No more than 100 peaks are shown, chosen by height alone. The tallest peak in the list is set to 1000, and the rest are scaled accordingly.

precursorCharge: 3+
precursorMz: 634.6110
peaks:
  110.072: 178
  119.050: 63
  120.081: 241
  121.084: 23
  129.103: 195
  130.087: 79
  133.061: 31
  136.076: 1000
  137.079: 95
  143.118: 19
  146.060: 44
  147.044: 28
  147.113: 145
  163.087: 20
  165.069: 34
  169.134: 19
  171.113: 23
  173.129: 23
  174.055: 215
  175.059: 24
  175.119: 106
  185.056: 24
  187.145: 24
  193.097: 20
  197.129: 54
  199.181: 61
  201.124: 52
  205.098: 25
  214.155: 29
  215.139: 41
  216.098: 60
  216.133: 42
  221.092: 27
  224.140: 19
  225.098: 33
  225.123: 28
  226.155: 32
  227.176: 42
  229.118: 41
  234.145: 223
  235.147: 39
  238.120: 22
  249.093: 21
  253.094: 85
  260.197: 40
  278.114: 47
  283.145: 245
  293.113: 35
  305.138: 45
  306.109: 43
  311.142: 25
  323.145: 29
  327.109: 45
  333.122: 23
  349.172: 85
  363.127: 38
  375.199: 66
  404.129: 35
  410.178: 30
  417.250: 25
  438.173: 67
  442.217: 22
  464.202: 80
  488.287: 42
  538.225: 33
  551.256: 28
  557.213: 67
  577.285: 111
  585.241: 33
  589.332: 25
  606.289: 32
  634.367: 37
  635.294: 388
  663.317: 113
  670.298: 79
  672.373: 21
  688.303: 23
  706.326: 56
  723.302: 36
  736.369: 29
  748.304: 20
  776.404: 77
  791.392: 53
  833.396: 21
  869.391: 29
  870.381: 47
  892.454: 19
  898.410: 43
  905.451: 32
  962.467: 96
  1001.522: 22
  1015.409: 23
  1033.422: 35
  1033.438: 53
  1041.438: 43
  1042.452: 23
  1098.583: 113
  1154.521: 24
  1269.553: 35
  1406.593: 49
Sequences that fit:
1. YFGQHDLGDYELDDSK | firm
Modifications: none
Chemical formula: C84H116N20O31
Monoisotopic mass: 1900.8115 Da
Explained intensity: 52%
Precursor neutral mass: 1900.811 Da
Ions assigned: 110.072 (Imm-H); 120.081 (Imm-F); 121.084 (Imm-F iso1); 129.103 (y1-H2O); 130.087 (y1-NH3); 136.076 (Imm-Y); 137.079 (Imm-Y iso1); 143.118 (int(LG-CO)); 147.113 (y1); 171.113 (int(LG)); 201.124 (int(DL-CO)); 205.098 (int(FG)); 216.133 (y2-H2O); 225.098 (int(HD-CO)); 229.118 (int(DL)); 234.145 (y2); 235.147 (y2 iso1); 253.094 (int(HD)); 283.145 (a2); 293.113 (int(YE)); 311.142 (b2); 323.145 (int(GQH)); 349.172 (y3); 438.173 (int(GQHD)); 464.202 (y4); 577.285 (y5); 706.326 (y6); 748.304 (b6); 869.391 (y7); 1033.438 (b9); 1041.438 (y9); 1154.521 (y10); 1269.553 (y11)

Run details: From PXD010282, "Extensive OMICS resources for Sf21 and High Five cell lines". Species listed for the study: Spodoptera frugiperda and Trichoplusia ni. Sample details: strain: Sf21; material: cells; extract: tryptic peptides, high pH reversed-phase prefractionated; method: MaxQuant Andromeda peak list, HCD FTMS. Digestion protease: trypsin. Charge deconvolution was applied to those fragments whose charge was readable.